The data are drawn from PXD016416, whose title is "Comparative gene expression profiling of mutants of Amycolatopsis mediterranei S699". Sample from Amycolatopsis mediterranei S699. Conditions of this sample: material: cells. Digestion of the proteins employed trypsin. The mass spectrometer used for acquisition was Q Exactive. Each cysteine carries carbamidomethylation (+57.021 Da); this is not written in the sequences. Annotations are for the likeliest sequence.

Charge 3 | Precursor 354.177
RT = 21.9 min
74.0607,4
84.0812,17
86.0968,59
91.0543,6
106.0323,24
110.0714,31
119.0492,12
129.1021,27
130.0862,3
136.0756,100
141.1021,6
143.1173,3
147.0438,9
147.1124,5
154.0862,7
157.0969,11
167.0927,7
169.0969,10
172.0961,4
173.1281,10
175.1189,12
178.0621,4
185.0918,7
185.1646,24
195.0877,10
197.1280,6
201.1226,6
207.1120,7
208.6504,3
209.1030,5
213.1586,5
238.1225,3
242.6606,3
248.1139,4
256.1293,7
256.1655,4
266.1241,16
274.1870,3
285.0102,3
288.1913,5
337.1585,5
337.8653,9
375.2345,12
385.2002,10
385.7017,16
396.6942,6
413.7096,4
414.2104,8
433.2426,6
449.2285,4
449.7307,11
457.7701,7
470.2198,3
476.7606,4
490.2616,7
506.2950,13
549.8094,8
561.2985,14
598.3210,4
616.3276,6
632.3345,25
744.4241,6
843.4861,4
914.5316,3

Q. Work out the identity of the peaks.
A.
y1 +R 175.1189
y2 +V 274.1870
y3 +T 375.2345
y4 +D 490.2616
y5 +A 561.2985
y6 +A 632.3345
y7²⁺ +H 385.2002
y8²⁺ +G 413.7096
y9²⁺ +A 449.2285
a2 207.1120
AGH internal 266.1241
AGHA internal 337.1585
imm T 74.0607
imm H 110.0714
imm Y 136.0756

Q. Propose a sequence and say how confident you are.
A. YAGHAADTVR, 0.99

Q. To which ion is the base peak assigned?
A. The peak at m/z 136.0756 is imm Y: the immonium ion of tyrosine.

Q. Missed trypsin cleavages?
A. Zero.

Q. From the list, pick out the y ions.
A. y1, y2, y3, y4, y5, y6, y7, y8 and y9.